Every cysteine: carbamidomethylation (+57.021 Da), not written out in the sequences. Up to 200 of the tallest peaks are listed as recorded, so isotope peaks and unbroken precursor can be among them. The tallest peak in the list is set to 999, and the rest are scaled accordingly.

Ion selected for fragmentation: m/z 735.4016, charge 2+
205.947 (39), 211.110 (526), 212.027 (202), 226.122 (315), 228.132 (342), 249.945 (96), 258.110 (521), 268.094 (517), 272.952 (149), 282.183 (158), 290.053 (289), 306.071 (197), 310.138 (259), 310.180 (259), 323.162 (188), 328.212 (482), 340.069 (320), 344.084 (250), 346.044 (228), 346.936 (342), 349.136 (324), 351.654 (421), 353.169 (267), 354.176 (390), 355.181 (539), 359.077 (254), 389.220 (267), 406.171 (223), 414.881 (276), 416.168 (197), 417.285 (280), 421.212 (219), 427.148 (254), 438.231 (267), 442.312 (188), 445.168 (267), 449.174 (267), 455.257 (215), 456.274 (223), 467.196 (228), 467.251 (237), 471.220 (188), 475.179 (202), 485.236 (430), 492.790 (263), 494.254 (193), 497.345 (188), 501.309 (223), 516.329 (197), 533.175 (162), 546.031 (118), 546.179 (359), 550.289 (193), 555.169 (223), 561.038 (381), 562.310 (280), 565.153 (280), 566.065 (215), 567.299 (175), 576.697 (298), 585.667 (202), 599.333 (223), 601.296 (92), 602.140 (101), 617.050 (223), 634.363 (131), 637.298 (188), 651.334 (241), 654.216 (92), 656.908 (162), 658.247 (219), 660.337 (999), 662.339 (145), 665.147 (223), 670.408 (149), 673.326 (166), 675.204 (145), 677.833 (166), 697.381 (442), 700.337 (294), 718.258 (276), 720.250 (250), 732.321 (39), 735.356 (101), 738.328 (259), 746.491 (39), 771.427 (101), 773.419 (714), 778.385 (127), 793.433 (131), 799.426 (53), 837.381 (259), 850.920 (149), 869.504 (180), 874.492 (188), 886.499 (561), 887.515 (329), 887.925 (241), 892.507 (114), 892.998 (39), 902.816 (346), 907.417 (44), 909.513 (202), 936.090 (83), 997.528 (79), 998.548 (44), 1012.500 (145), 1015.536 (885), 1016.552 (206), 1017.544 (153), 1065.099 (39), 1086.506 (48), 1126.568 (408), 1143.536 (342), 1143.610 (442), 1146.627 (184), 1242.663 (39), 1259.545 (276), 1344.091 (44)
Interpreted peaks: 211.110 (b2-NH3) | 228.132 (b2) | 310.180 (b3-NH3) | 438.231 (b4-NH3) | 455.257 (b4) | 471.220 (NVQE internal) | 660.337 (y5) | 697.381 (b6) | 773.419 (y6) | 793.433 (b7-NH3) | 886.499 (y7) | 997.528 (y8-H2O) | 1015.536 (y8) | 1126.568 (y9-NH3) | 1143.610 (y9) | 1242.663 (y10)
Potential peptides:
* LNVQEIIEDLQR (prob. 99%)
Chemical formula: C63H108N18O22
Intensity explained: 23%
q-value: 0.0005
From protein: MIOREX complex component 6 (MRX6, P48564)
Location: 176-187
Protein's organism: Saccharomyces cerevisiae
Measured neutral mass: 1468.789 Da
Order taken from the database: L1-N2, E8-R12

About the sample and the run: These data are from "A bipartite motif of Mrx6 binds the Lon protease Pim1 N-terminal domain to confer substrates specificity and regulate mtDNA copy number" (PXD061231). The biological source of the sample is Saccharomyces cerevisiae. The sample: material: mitochondria. Digest: trypsin. Instrument | impact II. Fragment m/z values are singly charged equivalents where a charge could be assigned, and as recorded otherwise.